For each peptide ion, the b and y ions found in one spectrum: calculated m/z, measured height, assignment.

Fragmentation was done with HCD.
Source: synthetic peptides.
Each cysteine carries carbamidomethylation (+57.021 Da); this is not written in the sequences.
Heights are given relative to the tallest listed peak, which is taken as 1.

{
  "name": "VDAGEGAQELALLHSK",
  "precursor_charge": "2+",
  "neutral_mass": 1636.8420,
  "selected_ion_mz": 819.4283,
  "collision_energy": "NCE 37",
  "mzs": [147.1128, 215.1026, 234.1448, 286.1397, 343.1612, 371.2037, 472.2038, 484.2878, 529.2253, 555.3193, 583.8300, 597.3719, 600.2624, 648.3513, 668.4090, 728.3210, 781.4930, 857.3635, 910.5356, 1038.5942, 1041.4847, 1109.6313, 1166.6528, 1295.6954, 1352.7168, 1423.7540],
  "intensities": [0.076, 0.730, 0.349, 0.144, 0.100, 1.000, 0.042, 0.445, 0.026, 0.077, 0.016, 0.306, 0.034, 0.014, 0.389, 0.016, 0.228, 0.013, 0.260, 0.139, 0.021, 0.076, 0.256, 0.024, 0.062, 0.021],
  "assignment": ["y1", "b2", "y2", "b3", "b4", "y3", "b5", "y4", "b6", "y10 2+", "y11 2+", "y5", "b7", "y12 2+", "y6", "b8", "y7", "b9", "y8", "y9", "b11", "y10", "y11", "y12", "y13", "y14"]
}

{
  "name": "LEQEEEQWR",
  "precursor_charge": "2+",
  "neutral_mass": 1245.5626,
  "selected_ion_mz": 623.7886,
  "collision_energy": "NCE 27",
  "mzs": [175.1190, 243.1339, 309.6534, 361.1983, 371.1925, 374.1747, 438.6960, 489.2568, 500.2351, 502.7253, 567.2465, 618.2994, 629.2777, 747.3420, 758.3203, 876.3846, 886.3788, 1004.4432, 1072.4581, 1133.4858],
  "intensities": [0.193, 0.588, 0.004, 0.329, 0.215, 0.019, 0.011, 0.305, 0.090, 0.427, 0.076, 0.388, 0.042, 0.551, 0.031, 0.753, 0.020, 1.000, 0.016, 0.152],
  "assignment": ["y1", "b2", "y4 2+", "y2", "b3", "y5 2+", "y6 2+", "y3", "b4", "y7 2+", "y8 2+", "y4", "b5", "y5", "b6", "y6", "b7", "y7", "b8", "y8"]
}

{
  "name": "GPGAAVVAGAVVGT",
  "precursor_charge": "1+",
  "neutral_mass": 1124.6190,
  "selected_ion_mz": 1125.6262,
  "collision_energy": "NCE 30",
  "mzs": [155.0815, 212.1030, 276.1554, 283.1401, 354.1772, 375.2238, 453.2456, 552.3140, 574.3195, 623.3511, 673.3879, 680.3726, 751.4097, 850.4781, 949.5466, 1006.5680],
  "intensities": [0.021, 0.025, 0.017, 0.136, 0.383, 0.026, 1.000, 0.841, 0.044, 0.556, 0.067, 0.380, 0.979, 0.880, 0.349, 0.070],
  "assignment": ["b2", "b3", "y3", "b4", "b5", "y4", "b6", "b7", "y7", "b8", "y8", "b9", "b10", "b11", "b12", "b13"]
}

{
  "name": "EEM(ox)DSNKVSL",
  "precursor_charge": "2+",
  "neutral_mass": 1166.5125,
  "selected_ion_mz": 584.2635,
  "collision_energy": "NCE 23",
  "mzs": [132.1019, 219.1339, 259.0925, 318.2024, 406.1279, 425.6660, 446.2973, 455.2209, 475.2002, 518.7162, 519.7422, 560.3402, 647.3723, 722.2297, 762.3992, 850.3247, 909.4346, 949.3931, 1036.4252],
  "intensities": [0.197, 1.000, 0.082, 0.061, 0.024, 0.024, 0.057, 0.101, 0.085, 0.150, 0.029, 0.067, 0.103, 0.022, 0.156, 0.087, 0.139, 0.473, 0.092],
  "assignment": ["y1", "y2", "b2", "y3", "b3", "b7 2+", "y4", "y8 2+", "b8 2+", "b9 2+", "y9 2+", "y5", "y6", "b6", "y7", "b7", "y8", "b8", "b9"]
}

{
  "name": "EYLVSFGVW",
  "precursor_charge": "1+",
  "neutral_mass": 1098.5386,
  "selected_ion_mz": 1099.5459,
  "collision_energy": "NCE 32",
  "mzs": [205.0972, 293.1132, 304.1656, 361.1870, 406.1973, 505.2657, 508.2554, 592.2977, 595.2875, 694.3559, 796.3876, 895.4560],
  "intensities": [0.284, 1.000, 0.195, 0.028, 0.554, 0.078, 0.092, 0.047, 0.013, 0.012, 0.072, 0.014],
  "assignment": ["y1", "b2", "y2", "y3", "b3", "b4", "y4", "b5", "y5", "y6", "b7", "b8"]
}

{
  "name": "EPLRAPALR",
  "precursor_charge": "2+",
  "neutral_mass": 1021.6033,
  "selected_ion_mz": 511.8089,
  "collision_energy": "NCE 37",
  "mzs": [175.1190, 227.1026, 288.2030, 342.2192, 359.2401, 398.7612, 447.2876, 456.2929, 496.2878, 527.3300, 567.3250, 735.4148, 848.4988],
  "intensities": [0.531, 0.020, 0.031, 0.040, 0.014, 0.029, 1.000, 0.290, 0.058, 0.312, 0.017, 0.079, 0.106],
  "assignment": ["y1", "b2", "y2", "y6 2+", "y3", "y7 2+", "y8 2+", "y4", "b4", "y5", "b5", "b7", "b8"]
}

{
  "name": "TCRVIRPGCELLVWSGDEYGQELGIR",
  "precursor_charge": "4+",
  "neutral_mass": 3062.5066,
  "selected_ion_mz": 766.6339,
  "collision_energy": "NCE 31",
  "mzs": [175.1190, 288.2030, 345.2245, 458.3085, 468.2509, 587.3511, 615.2975, 671.8395, 710.3470, 715.4097, 728.3816, 772.4312, 777.9158, 786.4403, 870.9554, 914.4715, 935.4945, 942.9822, 1000.4957, 1064.5371, 1065.0170, 1236.5854, 1323.6176],
  "intensities": [0.191, 0.039, 0.263, 0.165, 0.061, 0.234, 0.085, 0.137, 0.047, 0.155, 0.453, 0.775, 1.000, 0.046, 0.394, 0.140, 0.361, 0.127, 0.303, 0.095, 0.348, 0.073, 0.053],
  "assignment": ["y1", "y2", "y3", "y4", "y8 2+", "y5", "b10 2+", "b11 2+", "b18 3+", "y6", "b12 2+", "y7", "b13 2+", "b6", "b14 2+", "b15 2+", "y8", "b16 2+", "b17 2+", "y9", "b18 2+", "y11", "y12"]
}

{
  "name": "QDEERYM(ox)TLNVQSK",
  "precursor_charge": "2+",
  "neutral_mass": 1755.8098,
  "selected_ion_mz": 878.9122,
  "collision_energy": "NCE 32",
  "mzs": [147.1128, 234.1448, 362.2034, 461.2718, 575.3148, 591.7584, 648.7799, 757.3694, 814.8829, 968.3778, 1182.5095, 1296.5525, 1395.6208, 1523.6794],
  "intensities": [0.205, 1.000, 0.418, 0.209, 0.246, 0.184, 0.309, 0.231, 0.122, 0.113, 0.231, 0.209, 0.228, 0.128],
  "assignment": ["y1", "y2", "y3", "y4", "y5", "b9 2+", "b10 2+", "y12 2+", "y13 2+", "b7", "b9", "b10", "b11", "b12"]
}

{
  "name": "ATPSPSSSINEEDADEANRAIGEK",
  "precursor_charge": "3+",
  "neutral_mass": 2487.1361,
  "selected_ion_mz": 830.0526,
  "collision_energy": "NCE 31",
  "mzs": [147.1128, 173.0921, 333.1768, 357.1768, 454.2296, 494.2645, 517.2980, 587.2966, 709.3313, 773.8526, 787.4421, 830.8741, 858.4792, 887.4161, 930.9321, 974.4481, 987.5218, 1017.9642, 1066.4906, 1071.4952, 1102.5487, 1110.0066, 1158.5330, 1173.5858, 1288.6128, 1660.7408],
  "intensities": [0.070, 0.105, 0.125, 0.059, 0.030, 0.070, 0.025, 0.059, 0.055, 0.056, 0.029, 0.483, 0.035, 0.152, 0.141, 0.338, 0.076, 0.326, 1.000, 0.031, 0.059, 0.251, 0.269, 0.053, 0.045, 0.053],
  "assignment": ["y1", "b2", "y3", "b4", "b5", "y9 2+", "y5", "y11 2+", "y13 2+", "y14 2+", "y7", "y15 2+", "y8", "y16 2+", "y17 2+", "y18 2+", "y9", "y19 2+", "y20 2+", "b11", "y10", "y21 2+", "y22 2+", "y11", "y12", "y15"]
}

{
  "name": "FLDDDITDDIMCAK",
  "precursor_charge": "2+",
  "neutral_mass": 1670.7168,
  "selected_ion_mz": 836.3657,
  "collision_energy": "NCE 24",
  "mzs": [261.1598, 376.1867, 378.1806, 491.2137, 509.2210, 606.2406, 719.3246, 737.3320, 852.3590, 953.4067, 1066.4907, 1181.5177, 1296.5447, 1411.5715],
  "intensities": [0.547, 0.284, 0.188, 0.264, 0.191, 0.308, 0.173, 0.253, 0.229, 0.875, 0.399, 0.190, 0.264, 1.000],
  "assignment": ["b2", "b3", "y3", "b4", "y4", "b5", "b6", "y6", "y7", "y8", "y9", "y10", "y11", "y12"]
}

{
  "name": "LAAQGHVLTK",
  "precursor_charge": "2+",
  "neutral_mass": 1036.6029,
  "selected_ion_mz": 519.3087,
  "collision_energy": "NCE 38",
  "mzs": [147.1128, 185.1284, 248.1605, 256.1656, 361.2445, 391.7296, 427.2481, 460.3130, 462.7667, 578.3045, 597.3719, 654.3933, 677.3729, 782.4519, 853.4890, 924.5261],
  "intensities": [0.766, 1.000, 0.434, 0.155, 0.204, 0.115, 0.277, 0.211, 0.316, 0.127, 0.151, 0.657, 0.273, 0.156, 0.634, 0.270],
  "assignment": ["y1", "b2", "y2", "b3", "y3", "y7 2+", "y8 2+", "y4", "y9 2+", "b6", "y5", "y6", "b7", "y7", "y8", "y9"]
}

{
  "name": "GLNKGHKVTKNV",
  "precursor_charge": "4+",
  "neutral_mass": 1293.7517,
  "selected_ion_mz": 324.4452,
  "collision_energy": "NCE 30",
  "mzs": [118.0863, 171.1128, 230.1499, 232.1292, 280.6738, 285.1557, 304.1692, 344.7213, 360.2242, 368.2166, 375.5560, 393.2315, 413.2507, 417.7509, 441.7614, 461.2718, 468.2747, 505.8089, 560.3402, 562.8304, 607.3311, 688.4352, 735.4260, 825.4941, 882.5156],
  "intensities": [0.463, 0.442, 1.000, 0.465, 0.182, 0.040, 0.058, 0.166, 0.954, 0.151, 0.735, 0.122, 0.349, 0.065, 0.438, 0.881, 0.047, 0.386, 0.372, 0.109, 0.068, 0.155, 0.026, 0.089, 0.056],
  "assignment": ["y1", "b2", "y6 3+", "y2", "y5 2+", "b3", "b6 2+", "y6 2+", "y3", "b7 2+", "y10 3+", "b11 3+", "b4", "b8 2+", "y8 2+", "y4", "b9 2+", "y9 2+", "y5", "y10 2+", "b6", "y6", "b7", "y7", "y8"]
}

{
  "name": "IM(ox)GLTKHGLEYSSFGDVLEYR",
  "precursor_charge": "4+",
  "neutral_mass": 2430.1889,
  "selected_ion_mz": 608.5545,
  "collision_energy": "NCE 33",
  "mzs": [175.1190, 261.1267, 290.6581, 318.1482, 338.1823, 340.1923, 427.7313, 431.2323, 467.2249, 484.2733, 548.7946, 580.3090, 630.3263, 673.8423, 679.3774, 717.3583, 790.8925, 794.4043, 819.4033, 851.4258, 854.4553, 876.9167, 926.4509, 967.5394, 1096.5819],
  "intensities": [0.122, 0.120, 0.068, 0.060, 0.438, 0.053, 0.023, 0.029, 0.602, 0.014, 0.060, 1.000, 0.140, 0.064, 0.206, 0.137, 0.040, 0.128, 0.026, 0.250, 0.026, 0.294, 0.017, 0.020, 0.018],
  "assignment": ["y1", "b2", "y4 2+", "b3", "y2", "y5 2+", "b8 2+", "b4", "y3", "b9 2+", "b10 2+", "y4", "b11 2+", "b12 2+", "y5", "b13 2+", "b14 2+", "y6", "b15 2+", "y7", "b8", "b16 2+", "b17 2+", "b9", "b10"]
}